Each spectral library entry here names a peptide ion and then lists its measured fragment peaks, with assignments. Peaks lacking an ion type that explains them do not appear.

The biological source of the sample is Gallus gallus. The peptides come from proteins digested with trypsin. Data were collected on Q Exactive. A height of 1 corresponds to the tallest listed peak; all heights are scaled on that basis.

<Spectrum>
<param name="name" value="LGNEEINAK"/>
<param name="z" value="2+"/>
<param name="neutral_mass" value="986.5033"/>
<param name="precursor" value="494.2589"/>
<mass>102.055 129.100 147.112 315.164 332.193 445.277 574.319 703.359 817.402 857.401 874.426</mass>
<ab>0.481 1.000 0.749 0.150 0.480 0.347 0.396 0.205 0.232 0.275 0.792</ab>
<annotation>"imm E" "y1-18" "y1" "y3-17" "y3" "y4" "y5" "y6" "y7" "y8-17" "y8"</annotation>
</Spectrum>
Estimated probability: 99%